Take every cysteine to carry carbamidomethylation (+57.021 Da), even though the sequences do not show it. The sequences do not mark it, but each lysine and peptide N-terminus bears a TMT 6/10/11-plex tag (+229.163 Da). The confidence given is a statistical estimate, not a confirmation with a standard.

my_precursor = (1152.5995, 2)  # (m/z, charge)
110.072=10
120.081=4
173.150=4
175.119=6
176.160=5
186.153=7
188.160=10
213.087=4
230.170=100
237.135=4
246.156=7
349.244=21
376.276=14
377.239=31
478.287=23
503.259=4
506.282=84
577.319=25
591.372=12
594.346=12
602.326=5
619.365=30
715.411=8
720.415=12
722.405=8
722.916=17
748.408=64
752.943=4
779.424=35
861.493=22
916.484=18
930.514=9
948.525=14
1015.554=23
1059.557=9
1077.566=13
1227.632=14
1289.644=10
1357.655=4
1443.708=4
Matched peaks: 376.276 y1, 594.346 y2, 722.405 y3, 779.424 y4, 916.484 y5, 1015.554 y6, 1227.632 y8, 1443.708 y10, 377.239 b1, 506.282 b2, 619.365 b3, 748.408 b4, 861.493 b5, 948.525 b6, 1077.566 b7, 1289.644 b9, 577.319 y2-NH3, 930.514 b6-H2O, 1059.557 b7-H2O, 349.244 a1, 478.287 a2, 591.372 a3, 720.415 a4, 213.087 int. PD, 237.135 int. VH, 110.072 imm(H), 120.081 imm(F), 230.170 tag ion
Peptide matches:
  FEIELSEPDVHGQW(+31.99)K (probable)
Modified residues: dioxidation on W14
Elemental formula: C99[13C]8H160N22[15N]2O32
Precursor error: +0.2 ppm
Bonds covered: 13 of 14
Protein match: Titin (Ttn, A2ASS6)
Protein positions: 13559-13573
Organism: Mus musculus
Measured neutral mass: 2303.184 Da

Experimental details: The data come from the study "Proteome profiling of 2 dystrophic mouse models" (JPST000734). The sample analysed here came from Mus musculus. Enzyme: trypsin. Instrument: Q Exactive, HCD.